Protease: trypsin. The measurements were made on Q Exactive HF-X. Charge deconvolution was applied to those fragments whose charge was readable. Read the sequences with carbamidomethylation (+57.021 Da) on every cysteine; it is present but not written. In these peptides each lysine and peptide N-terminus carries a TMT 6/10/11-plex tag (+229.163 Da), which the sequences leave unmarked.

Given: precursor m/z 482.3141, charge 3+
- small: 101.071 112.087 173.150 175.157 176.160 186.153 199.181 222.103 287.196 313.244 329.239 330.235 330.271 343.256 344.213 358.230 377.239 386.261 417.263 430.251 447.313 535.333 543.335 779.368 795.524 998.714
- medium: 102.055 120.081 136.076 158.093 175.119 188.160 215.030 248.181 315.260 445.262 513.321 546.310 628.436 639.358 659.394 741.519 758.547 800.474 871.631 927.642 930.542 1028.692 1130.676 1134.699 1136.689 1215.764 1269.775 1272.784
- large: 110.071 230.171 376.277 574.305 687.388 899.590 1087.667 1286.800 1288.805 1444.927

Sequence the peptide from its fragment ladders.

The precursor sits at m/z 482.3141 with charge 3+, so the neutral mass is 1443.920 Da.

y series, reading in from the C-terminus, initial value water plus a proton (19.018):
y1 376.277: +357.259 = K(+229.16)
y? 758.547: +382.270 = a gap of unknown composition
y? 871.631: +113.084 = L/I
From: last y ion; to: whole peptide (MH+); difference: 573.30 = a gap of unknown composition

Start at 1.007 (a proton) and follow the b series from the N-terminus:
b1 287.196: +286.189 = G with the terminal +229.16
b2 358.230: +71.034 = A
b3 445.262: +87.032 = S
b4 574.305: +129.043 = E
b5 687.388: +113.083 = L/I
b6 800.474: +113.086 = L/I
Beyond the last b ion, up to the whole peptide (MH+, less water): 626.44 = a gap of unknown composition

Given the precursor mass, the b ion at 800.474 and the y ion at 376.277 break bonds that are 269.18 apart: maybe L/I + R; order not shown

The steps fix GASELL[269.18]K, where a mass stands for residues that they leave open. I and L are not distinguished.

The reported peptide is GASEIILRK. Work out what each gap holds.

LR accounts for the 269.18 gap (calc. 269.185).
The whole peptide comes to 1443.918 Da, against 1443.920 measured.

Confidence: confident, 99%
Peak assignments:
precursor	1444.93
whole tag	230.17
b4	574.31
y1	376.28
b5	687.39
y3-NH3	628.44
y5	871.63
a4	546.31
b6	800.47
y4-NH3	741.52
b3	445.26
y4	758.55
imm. E	102.06
a5	659.39
b1	287.20
b2	358.23
a3	417.26
b8²⁺	535.33
imm. R-NH3	112.09
a2	330.24